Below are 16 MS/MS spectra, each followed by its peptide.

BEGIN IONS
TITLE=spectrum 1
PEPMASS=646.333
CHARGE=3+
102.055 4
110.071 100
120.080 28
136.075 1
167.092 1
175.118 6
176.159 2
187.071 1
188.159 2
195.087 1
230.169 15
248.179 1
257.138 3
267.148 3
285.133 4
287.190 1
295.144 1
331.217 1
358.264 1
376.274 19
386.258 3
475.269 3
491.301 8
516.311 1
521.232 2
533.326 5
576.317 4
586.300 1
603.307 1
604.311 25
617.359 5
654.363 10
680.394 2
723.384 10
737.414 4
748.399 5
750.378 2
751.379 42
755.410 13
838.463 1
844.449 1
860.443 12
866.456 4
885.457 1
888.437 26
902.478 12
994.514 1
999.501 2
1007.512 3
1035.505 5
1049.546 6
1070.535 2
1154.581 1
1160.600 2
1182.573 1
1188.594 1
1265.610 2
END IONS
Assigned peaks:
376.274 y1 +K[+229.1629]
491.301 y2 +D
654.363 y3 +Y
755.410 y4 +T
902.478 y5 +F
1049.546 y6 +F
331.217 b1 +[+229.1629]-T
475.269 b3 +GS
604.311 b4 +E
751.379 b5 +F
888.437 b6 +H
1035.505 b7 +F
1182.573 b8 +F
358.264 y1-H2O
885.457 y5-NH3
586.300 b4-H2O
1265.610 b9-H2O
576.317 a4
723.384 a5
860.443 a6
1007.512 a7
1154.581 a8
257.138 int. FH-CO
267.148 int. FF-CO
285.133 int. FH
295.144 int. FF
102.055 E immonium
110.071 H immonium
120.080 F immonium
136.075 Y immonium
230.169 whole tag
ID: [+229.1629]-TGSEFHFFTYDK[+229.1629]
Est. probability: 99%

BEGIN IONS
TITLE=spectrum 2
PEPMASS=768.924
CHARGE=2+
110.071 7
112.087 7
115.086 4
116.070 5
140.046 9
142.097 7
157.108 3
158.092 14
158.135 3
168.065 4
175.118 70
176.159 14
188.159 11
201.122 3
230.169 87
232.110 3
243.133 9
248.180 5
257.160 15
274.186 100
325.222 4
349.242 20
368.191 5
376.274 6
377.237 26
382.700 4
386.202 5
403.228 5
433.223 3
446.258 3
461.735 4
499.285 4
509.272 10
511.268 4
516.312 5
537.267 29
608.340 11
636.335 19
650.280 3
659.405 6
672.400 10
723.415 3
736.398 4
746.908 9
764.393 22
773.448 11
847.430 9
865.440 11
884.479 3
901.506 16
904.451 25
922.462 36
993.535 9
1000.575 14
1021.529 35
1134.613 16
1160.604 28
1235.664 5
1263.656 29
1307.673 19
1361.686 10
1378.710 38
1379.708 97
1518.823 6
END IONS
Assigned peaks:
175.118 y1 +R
274.186 y2 +V
403.228 y3 +E
516.312 y4 +L
672.400 y6 +GV
773.448 y7 +T
901.506 y8 +Q
1000.575 y9 +V
1160.604 y10 +C[+57.0215]
377.237 b1 +[+229.1629]-F
537.267 b2 +C[+57.0215]
636.335 b3 +V
764.393 b4 +Q
865.440 b5 +T
922.462 b6 +G
1021.529 b7 +V
1134.613 b8 +L
1263.656 b9 +E
157.108 y1-H2O
158.092 y1-NH3
257.160 y2-NH3
386.202 y3-NH3
499.285 y4-NH3
884.479 y8-NH3
847.430 b5-H2O
904.451 b6-H2O
349.242 a1
509.272 a2
608.340 a3
736.398 a4
993.535 a7
1235.664 a9
243.133 int. LE
112.087 R-NH3 immonium
230.169 whole tag
ID: [+229.1629]-FC[+57.0215]VQTGVLEVR
Est. probability: 99%

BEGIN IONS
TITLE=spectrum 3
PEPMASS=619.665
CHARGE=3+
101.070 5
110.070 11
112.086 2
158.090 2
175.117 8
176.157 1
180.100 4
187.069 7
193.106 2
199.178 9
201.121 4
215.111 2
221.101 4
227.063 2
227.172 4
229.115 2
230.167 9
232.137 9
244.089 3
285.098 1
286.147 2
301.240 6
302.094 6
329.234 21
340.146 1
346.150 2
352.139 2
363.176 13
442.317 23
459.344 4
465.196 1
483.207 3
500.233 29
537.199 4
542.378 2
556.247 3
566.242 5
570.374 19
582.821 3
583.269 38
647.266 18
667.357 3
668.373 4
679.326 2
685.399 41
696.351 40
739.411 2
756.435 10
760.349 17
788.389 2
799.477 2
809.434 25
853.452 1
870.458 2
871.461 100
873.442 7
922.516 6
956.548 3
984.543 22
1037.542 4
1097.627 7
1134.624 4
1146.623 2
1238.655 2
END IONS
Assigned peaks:
175.117 y1 +R
232.137 y2 +G
363.176 y3 +M
500.233 y4 +H
647.266 y5 +M[+15.9949]
760.349 y6 +I
329.234 b1 +[+229.1629]-V
442.317 b2 +L
570.374 b3 +Q
685.399 b4 +D
756.435 b5 +A
871.461 b6 +D
984.543 b7 +I
1097.627 b8 +L
158.090 y1-NH3
215.111 y2-NH3
346.150 y3-NH3
483.207 y4-NH3
583.269 y5-CH4SO
696.351 y6-CH4SO
809.434 y7-CH4SO
922.516 y8-CH4SO
1037.542 y9-CH4SO
668.373 b4-NH3
739.411 b5-NH3
853.452 b6-H2O
301.240 a1
542.378 a3
956.548 a7
187.069 int. DA
199.178 int. IL-CO
201.121 int. DI-CO
227.172 int. IL
229.115 int. DI
244.089 int. QD
285.098 int. M[+15.9949]H
302.094 int. DAD
101.070 Q immonium
110.070 H immonium
112.086 R-NH3 immonium
230.167 whole tag
ID: [+229.1629]-VLQDADILIM[+15.9949]HMGR
Est. probability: 99%

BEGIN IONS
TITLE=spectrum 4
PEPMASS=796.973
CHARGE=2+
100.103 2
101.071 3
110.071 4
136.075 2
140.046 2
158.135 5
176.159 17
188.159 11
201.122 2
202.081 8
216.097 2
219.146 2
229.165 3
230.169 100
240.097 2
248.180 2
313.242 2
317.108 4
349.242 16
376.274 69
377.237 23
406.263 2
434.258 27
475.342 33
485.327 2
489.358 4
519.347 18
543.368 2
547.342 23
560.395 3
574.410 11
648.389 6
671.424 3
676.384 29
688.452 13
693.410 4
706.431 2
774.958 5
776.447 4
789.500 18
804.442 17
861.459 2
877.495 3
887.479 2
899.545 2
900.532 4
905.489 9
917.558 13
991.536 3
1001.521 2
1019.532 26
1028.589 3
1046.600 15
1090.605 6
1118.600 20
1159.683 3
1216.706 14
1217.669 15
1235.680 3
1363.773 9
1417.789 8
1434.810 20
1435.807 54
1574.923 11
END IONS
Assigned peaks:
376.274 y1 +K[+229.1629]
475.342 y2 +V
574.410 y3 +V
688.452 y4 +N
789.500 y5 +T
917.558 y6 +Q
1046.600 y7 +E
1159.683 y8 +I
1216.706 y9 +G
377.237 b1 +[+229.1629]-F
434.258 b2 +G
547.342 b3 +I
676.384 b4 +E
804.442 b5 +Q
905.489 b6 +T
1019.532 b7 +N
1118.600 b8 +V
1217.669 b9 +V
671.424 y4-NH3
899.545 y6-H2O
900.532 y6-NH3
1028.589 y7-H2O
887.479 b6-H2O
1001.521 b7-H2O
349.242 a1
406.263 a2
519.347 a3
648.389 a4
776.447 a5
877.495 a6
991.536 a7
1090.605 a8
216.097 int. TN
101.071 Q immonium
230.169 whole tag
ID: [+229.1629]-FGIEQTNVVK[+229.1629]
Est. probability: 99%

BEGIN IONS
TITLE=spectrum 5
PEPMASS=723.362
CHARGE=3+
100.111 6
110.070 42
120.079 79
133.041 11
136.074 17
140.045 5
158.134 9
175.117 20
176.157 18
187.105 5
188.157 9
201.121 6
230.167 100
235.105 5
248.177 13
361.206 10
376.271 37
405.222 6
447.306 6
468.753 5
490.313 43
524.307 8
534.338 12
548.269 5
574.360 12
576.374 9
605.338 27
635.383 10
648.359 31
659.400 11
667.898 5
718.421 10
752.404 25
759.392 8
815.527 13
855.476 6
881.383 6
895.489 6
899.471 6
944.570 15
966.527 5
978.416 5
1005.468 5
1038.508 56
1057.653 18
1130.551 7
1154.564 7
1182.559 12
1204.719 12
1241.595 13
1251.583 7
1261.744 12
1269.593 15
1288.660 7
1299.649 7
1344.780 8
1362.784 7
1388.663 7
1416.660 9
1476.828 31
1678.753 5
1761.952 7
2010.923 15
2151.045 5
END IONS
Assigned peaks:
376.271 y1 +K[+229.1629]
490.313 y2 +N
605.338 y3 +D
752.404 y4 +F
899.471 y5 +F
1130.551 y8 +GSS
648.359 b3 +[+229.1629]-FRD
1038.508 b6 +QFD
548.269 b7++ +G
1182.559 b8 +S
1269.593 b9 +S
1416.660 b10 +F
1678.753 b12 +FD
759.392 b4-NH3
1251.583 b9-H2O
1154.564 a8
1241.595 a9
1388.663 a10
120.079 F immonium
230.167 whole tag
ID: [+229.1629]-FRDQFDGSSFFDNK[+229.1629]
Est. probability: 99%

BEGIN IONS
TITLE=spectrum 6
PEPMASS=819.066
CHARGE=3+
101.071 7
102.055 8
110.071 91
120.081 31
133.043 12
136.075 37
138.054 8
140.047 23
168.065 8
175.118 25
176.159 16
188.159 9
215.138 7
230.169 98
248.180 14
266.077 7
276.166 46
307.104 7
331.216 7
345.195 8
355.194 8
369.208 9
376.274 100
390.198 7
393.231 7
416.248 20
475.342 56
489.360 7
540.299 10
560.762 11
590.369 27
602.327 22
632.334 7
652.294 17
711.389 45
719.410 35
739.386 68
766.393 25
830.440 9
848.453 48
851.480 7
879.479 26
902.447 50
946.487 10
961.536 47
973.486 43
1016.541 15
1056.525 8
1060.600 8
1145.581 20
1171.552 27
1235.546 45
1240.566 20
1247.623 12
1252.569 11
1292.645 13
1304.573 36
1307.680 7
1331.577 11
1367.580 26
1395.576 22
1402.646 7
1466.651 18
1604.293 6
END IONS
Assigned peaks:
376.274 y1 +K[+229.1629]
475.342 y2 +V
590.369 y3 +D
719.410 y4 +E
848.453 y5 +E
961.536 y6 +L
1060.600 y7 +V
416.248 b1 +[+229.1629]-W
602.327 b2 +W
739.386 b3 +H
902.447 b4 +Y
973.486 b5 +A
560.762 b6++ +M[+15.9949]
1235.546 b7 +D
1395.576 b8 +C[+57.0215]
830.440 y5-H2O
1056.525 b6-CH4SO
1171.552 b7-CH4SO
1331.577 b8-CH4SO
711.389 a3
1367.580 a8
102.055 E immonium
110.071 H immonium
133.043 C(cam) immonium
136.075 Y immonium
230.169 whole tag
ID: [+229.1629]-WWHYAM[+15.9949]DC[+57.0215]VLEEDVK[+229.1629]
Est. probability: 99%

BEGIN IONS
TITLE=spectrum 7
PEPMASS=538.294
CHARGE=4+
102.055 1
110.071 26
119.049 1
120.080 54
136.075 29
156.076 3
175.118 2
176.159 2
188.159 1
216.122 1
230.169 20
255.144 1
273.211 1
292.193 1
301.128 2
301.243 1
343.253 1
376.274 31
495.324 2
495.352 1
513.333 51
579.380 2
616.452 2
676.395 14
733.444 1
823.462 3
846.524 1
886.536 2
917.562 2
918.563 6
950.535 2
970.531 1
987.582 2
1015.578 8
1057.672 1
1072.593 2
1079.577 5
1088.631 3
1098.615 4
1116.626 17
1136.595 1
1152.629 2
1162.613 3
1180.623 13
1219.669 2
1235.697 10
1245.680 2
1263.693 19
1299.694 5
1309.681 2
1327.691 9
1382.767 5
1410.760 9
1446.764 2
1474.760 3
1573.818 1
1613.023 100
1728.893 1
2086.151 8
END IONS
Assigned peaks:
376.274 y1 +K[+229.1629]
513.333 y2 +H
676.395 y3 +Y
823.462 y4 +F
970.531 y5 +F
950.535 b4
1079.577 b5 +E
1180.623 b6 +T
1327.691 b7 +F
1474.760 b8 +F
495.324 y2-H2O
886.536 b4-CH4SO
1015.578 b5-CH4SO
1116.626 b6-CH4SO
1162.613 b6-H2O
1263.693 b7-CH4SO
1309.681 b7-H2O
1410.760 b8-CH4SO
1573.818 b9-CH4SO
1152.629 a6
1299.694 a7
1446.764 a8
301.128 int. YH
102.055 E immonium
110.071 H immonium
120.080 F immonium
136.075 Y immonium
230.169 whole tag
ID: [+229.1629]-M[+15.9949]K[+229.1629]SEETFFYHK[+229.1629]
Est. probability: 99%

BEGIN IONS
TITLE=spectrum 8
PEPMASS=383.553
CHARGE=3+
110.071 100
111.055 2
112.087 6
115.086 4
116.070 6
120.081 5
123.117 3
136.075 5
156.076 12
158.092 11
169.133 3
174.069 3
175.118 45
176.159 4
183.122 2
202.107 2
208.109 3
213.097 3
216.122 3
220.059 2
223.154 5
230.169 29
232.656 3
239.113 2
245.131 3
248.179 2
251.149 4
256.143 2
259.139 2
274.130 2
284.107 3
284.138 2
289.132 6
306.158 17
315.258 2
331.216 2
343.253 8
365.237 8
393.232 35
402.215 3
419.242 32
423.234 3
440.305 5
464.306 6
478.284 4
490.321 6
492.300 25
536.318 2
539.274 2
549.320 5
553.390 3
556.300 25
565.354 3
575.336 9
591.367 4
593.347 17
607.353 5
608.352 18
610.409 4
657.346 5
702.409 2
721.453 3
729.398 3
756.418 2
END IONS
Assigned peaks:
175.118 y1 +R
306.158 y2 +M
419.242 y3 +L
556.300 y4 +H
657.346 y5 +T
756.418 y6 +V
393.232 b1 +[+229.1629]-Y
492.300 b2 +V
593.347 b3 +T
158.092 y1-NH3
289.132 y2-NH3
402.215 y3-NH3
539.274 y4-NH3
575.336 b3-H2O
365.237 a1
464.306 a2
565.354 a3
223.154 int. HL-CO
239.113 int. TH
245.131 int. LM
251.149 int. HL
110.071 H immonium
112.087 R-NH3 immonium
136.075 Y immonium
230.169 whole tag
ID: [+229.1629]-YVTHLMR
Est. probability: 99%

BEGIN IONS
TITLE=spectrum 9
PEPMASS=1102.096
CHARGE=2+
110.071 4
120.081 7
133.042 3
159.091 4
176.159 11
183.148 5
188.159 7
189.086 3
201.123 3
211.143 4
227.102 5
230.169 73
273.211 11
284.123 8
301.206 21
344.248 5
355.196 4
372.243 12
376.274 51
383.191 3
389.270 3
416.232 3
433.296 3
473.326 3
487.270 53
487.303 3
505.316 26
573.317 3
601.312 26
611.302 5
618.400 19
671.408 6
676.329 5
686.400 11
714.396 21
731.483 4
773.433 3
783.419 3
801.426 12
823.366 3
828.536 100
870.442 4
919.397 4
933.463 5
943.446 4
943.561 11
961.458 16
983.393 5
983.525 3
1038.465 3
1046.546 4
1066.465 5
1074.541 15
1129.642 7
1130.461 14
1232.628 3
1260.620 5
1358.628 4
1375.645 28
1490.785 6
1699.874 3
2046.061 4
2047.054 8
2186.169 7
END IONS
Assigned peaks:
376.274 y1 +K[+229.1629]
505.316 y2 +E
618.400 y3 +L
731.483 y4 +L
828.536 y5 +P
943.561 y6 +D
1129.642 y7 +W
301.206 b1 +[+229.1629]-A
372.243 b2 +A
487.270 b3 +D
601.312 b4 +N
714.396 b5 +L
801.426 b6 +S
961.458 b7 +C[+57.0215]
1074.541 b8 +L
1260.620 b9 +W
1375.645 b10 +D
487.303 y2-H2O
1699.874 y12-NH3
783.419 b6-H2O
943.446 b7-H2O
1358.628 b10-NH3
273.211 a1
344.248 a2
573.317 a4
686.400 a5
773.433 a6
933.463 a7
1046.546 a8
1232.628 a9
183.148 int. PL-CO
201.123 int. LS
211.143 int. PL
133.042 C(cam) immonium
159.091 W immonium
230.169 whole tag
ID: [+229.1629]-AADNLSC[+57.0215]LWDPLLEK[+229.1629]
Est. probability: 99%

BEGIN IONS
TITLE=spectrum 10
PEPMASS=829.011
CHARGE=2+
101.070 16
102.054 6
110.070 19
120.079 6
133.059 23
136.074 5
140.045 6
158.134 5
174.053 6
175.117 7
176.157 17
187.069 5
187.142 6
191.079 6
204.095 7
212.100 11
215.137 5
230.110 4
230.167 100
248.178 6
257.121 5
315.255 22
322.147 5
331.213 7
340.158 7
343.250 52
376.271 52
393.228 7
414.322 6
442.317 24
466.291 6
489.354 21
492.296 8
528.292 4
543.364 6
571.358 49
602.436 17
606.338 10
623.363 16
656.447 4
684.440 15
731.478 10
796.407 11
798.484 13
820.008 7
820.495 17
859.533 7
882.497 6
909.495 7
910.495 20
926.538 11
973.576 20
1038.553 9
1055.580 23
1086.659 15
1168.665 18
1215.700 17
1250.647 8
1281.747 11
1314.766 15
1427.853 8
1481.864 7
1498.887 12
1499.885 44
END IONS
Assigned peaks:
376.271 y1 +K[+229.1629]
489.354 y2 +L
602.436 y3 +L
731.478 y4 +E
859.533 y5 +Q
973.576 y6 +N
1086.659 y7 +I
1215.700 y8 +E
1314.766 y9 +V
343.250 b1 +[+229.1629]-L
442.317 b2 +V
571.358 b3 +E
684.440 b4 +I
798.484 b5 +N
926.538 b6 +Q
1055.580 b7 +E
1168.665 b8 +L
1281.747 b9 +L
1038.553 b7-NH3
315.255 a1
414.322 a2
543.364 a3
656.447 a4
820.008 precursor-H2O++
820.495 precursor-NH3++
101.070 Q immonium
102.054 E immonium
230.167 whole tag
ID: [+229.1629]-LVEINQELLK[+229.1629]
Est. probability: 99%

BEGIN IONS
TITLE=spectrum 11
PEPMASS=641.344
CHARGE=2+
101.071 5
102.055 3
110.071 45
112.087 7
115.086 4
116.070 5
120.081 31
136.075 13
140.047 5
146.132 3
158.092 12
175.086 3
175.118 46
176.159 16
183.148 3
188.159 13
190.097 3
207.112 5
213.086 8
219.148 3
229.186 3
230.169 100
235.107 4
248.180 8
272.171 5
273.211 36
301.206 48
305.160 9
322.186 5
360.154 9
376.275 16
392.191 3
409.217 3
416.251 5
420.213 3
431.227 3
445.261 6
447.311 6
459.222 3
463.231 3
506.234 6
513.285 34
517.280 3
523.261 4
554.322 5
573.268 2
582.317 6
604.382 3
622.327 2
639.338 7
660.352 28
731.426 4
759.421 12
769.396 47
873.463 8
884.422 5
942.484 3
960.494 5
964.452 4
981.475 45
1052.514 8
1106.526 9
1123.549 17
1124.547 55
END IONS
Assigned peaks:
175.118 y1 +R
322.186 y2 +F
409.217 y3 +S
523.261 y4 +N
622.327 y5 +V
769.396 y6 +F
884.422 y7 +D
981.475 y8 +P
301.206 b1 +[+229.1629]-A
513.285 b3 +PD
660.352 b4 +F
759.421 b5 +V
873.463 b6 +N
960.494 b7 +S
158.092 y1-NH3
305.160 y2-NH3
392.191 y3-NH3
506.234 y4-NH3
964.452 y8-NH3
942.484 b7-H2O
273.211 a1
731.426 a5
207.112 int. SF-CO
213.086 int. PD
235.107 int. SF
360.154 int. PDF
459.222 int. PDFV
573.268 int. PDFVN
112.087 R-NH3 immonium
120.081 F immonium
230.169 whole tag
ID: [+229.1629]-APDFVNSFR
Est. probability: 99%

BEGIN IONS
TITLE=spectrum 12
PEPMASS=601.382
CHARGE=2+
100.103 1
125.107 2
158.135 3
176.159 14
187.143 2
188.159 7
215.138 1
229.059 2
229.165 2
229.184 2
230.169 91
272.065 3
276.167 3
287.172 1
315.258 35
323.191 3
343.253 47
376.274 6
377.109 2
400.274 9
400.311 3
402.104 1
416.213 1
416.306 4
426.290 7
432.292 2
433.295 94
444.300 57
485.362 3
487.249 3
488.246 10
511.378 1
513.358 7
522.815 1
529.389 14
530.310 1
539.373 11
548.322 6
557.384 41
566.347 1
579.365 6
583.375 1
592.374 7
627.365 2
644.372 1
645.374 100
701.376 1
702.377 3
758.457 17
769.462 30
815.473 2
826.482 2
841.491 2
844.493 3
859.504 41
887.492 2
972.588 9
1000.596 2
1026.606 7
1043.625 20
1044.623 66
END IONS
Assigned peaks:
376.274 y1 +K[+229.1629]
433.295 y2 +G
548.322 y3 +D
645.374 y4 +P
323.191 y4++
758.457 y5 +L
859.504 y6 +T
343.253 b1 +[+229.1629]-I
444.300 b2 +T
557.384 b3 +L
769.462 b5 +PD
826.482 b6 +G
530.310 y3-H2O
627.365 y4-H2O
841.491 y6-H2O
426.290 b2-H2O
539.373 b3-H2O
315.258 a1
416.306 a2
529.389 a3
592.374 precursor-H2O++
187.143 int. TL-CO
215.138 int. TL
230.169 whole tag
ID: [+229.1629]-ITLPDGK[+229.1629]
Est. probability: 99%

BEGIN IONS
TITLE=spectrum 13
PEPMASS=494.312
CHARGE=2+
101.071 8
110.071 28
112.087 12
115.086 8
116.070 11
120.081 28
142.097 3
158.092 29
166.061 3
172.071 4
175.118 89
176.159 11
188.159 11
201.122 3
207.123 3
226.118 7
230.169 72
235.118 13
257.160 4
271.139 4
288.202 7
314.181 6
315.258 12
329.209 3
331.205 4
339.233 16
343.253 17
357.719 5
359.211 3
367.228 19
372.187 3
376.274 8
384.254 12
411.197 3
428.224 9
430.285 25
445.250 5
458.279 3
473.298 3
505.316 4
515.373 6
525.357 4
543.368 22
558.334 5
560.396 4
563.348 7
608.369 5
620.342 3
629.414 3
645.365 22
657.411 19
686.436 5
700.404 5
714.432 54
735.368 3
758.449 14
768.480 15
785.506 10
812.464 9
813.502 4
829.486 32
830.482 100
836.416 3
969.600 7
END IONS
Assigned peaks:
175.118 y1 +R
331.205 y3 +GV
445.250 y4 +N
558.334 y5 +L
645.365 y6 +S
343.253 b1 +[+229.1629]-L
430.285 b2 +S
543.368 b3 +L
657.411 b4 +N
714.432 b5 +G
813.502 b6 +V
158.092 y1-NH3
257.160 y2-NH3
314.181 y3-NH3
428.224 y4-NH3
525.357 b3-H2O
315.258 a1
515.373 a3
629.414 a4
686.436 a5
785.506 a6
271.139 int. NGV
372.187 int. SLNG
112.087 R-NH3 immonium
230.169 whole tag
ID: [+229.1629]-LSLNGVR
Est. probability: 99%

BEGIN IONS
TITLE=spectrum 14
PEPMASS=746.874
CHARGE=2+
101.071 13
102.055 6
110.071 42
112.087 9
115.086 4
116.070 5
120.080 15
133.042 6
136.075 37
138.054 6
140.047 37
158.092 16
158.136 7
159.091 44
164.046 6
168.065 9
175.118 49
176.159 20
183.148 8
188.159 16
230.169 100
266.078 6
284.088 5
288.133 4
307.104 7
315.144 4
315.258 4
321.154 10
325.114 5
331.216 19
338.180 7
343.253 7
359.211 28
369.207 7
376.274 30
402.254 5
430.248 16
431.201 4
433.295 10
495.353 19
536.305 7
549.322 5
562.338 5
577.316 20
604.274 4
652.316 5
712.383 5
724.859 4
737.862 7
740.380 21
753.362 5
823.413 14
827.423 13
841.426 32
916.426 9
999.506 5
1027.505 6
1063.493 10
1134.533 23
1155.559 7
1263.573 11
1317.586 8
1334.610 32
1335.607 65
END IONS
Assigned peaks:
175.118 y1 +R
338.180 y2 +Y
652.316 y4 +WQ
753.362 y5 +T
916.426 y6 +Y
1063.493 y7 +F
1134.533 y8 +A
359.211 b1 +[+229.1629]-E
430.248 b2 +A
577.316 b3 +F
740.380 b4 +Y
841.426 b5 +T
1027.505 b6 +W
1155.559 b7 +Q
158.092 y1-NH3
321.154 y2-NH3
823.413 b5-H2O
331.216 a1
402.254 a2
549.322 a3
712.383 a4
999.506 a6
737.862 precursor-H2O++
288.133 int. TW
315.144 int. WQ
101.071 Q immonium
102.055 E immonium
112.087 R-NH3 immonium
120.080 F immonium
136.075 Y immonium
159.091 W immonium
230.169 whole tag
ID: [+229.1629]-EAFYTWQYR
Est. probability: 99%

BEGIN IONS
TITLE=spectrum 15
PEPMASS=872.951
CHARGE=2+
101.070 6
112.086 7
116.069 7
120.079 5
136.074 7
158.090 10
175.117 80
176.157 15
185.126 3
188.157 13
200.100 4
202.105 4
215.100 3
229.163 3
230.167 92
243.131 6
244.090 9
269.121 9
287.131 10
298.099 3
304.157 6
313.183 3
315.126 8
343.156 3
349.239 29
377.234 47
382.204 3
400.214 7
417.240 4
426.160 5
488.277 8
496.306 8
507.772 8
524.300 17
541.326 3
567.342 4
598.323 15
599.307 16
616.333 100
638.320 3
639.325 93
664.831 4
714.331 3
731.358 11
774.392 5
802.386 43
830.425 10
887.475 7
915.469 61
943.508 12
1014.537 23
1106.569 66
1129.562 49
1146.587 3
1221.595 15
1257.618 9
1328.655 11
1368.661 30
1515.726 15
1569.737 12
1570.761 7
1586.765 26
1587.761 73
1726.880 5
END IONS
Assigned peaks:
175.117 y1 +R
304.157 y2 +E
417.240 y3 +L
488.277 y4 +A
616.333 y5 +Q
731.358 y6 +D
830.425 y7 +V
943.508 y8 +L
1106.569 y9 +Y
1221.595 y10 +D
1368.661 y11 +F
377.234 b1 +[+229.1629]-F
524.300 b2 +F
639.325 b3 +D
802.386 b4 +Y
915.469 b5 +L
1014.537 b6 +V
1129.562 b7 +D
1257.618 b8 +Q
1328.655 b9 +A
158.090 y1-NH3
287.131 y2-NH3
400.214 y3-NH3
598.323 y5-H2O
599.307 y5-NH3
714.331 y6-NH3
349.239 a1
496.306 a2
774.392 a4
887.475 a5
185.126 int. AL
200.100 int. QA
215.100 int. VD
243.131 int. LE
244.090 int. DQ
313.183 int. QAL
315.126 int. DQA
343.156 int. VDQ
426.160 int. FDY
101.070 Q immonium
112.086 R-NH3 immonium
120.079 F immonium
136.074 Y immonium
230.167 whole tag
ID: [+229.1629]-FFDYLVDQALER
Est. probability: 99%

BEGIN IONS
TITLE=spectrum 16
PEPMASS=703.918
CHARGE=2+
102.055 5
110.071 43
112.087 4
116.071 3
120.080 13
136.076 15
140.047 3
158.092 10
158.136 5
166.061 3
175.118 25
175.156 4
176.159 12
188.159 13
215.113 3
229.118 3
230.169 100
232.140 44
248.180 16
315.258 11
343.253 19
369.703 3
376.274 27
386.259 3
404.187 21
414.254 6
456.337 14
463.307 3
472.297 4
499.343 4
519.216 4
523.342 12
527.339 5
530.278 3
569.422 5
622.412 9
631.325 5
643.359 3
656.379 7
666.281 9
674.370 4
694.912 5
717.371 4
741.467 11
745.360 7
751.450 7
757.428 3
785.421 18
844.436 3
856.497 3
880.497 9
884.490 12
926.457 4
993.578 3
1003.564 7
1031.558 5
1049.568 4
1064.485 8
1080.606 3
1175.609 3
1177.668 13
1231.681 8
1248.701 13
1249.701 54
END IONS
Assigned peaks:
376.274 y1 +K[+229.1629]
523.342 y2 +F
622.412 y3 +V
751.450 y4 +E
880.497 y5 +E
993.578 y6 +L
1080.606 y7 +S
414.254 b2 +[+229.1629]-PS
527.339 b3 +L
656.379 b4 +E
785.421 b5 +E
884.490 b6 +V
1031.558 b7 +F
386.259 a2
499.343 a3
757.428 a5
856.497 a6
1003.564 a7
694.912 precursor-H2O++
102.055 E immonium
120.080 F immonium
230.169 whole tag
ID: [+229.1629]-PSLEEVFK[+229.1629]
Est. probability: 99%

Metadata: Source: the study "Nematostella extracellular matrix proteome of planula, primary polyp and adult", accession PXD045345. Sample species: Nematostella vectensis. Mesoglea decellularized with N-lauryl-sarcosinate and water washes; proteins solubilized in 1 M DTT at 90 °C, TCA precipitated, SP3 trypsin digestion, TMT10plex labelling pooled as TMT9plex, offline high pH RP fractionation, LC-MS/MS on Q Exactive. Protein cleavage by trypsin. The instrument was Q Exactive.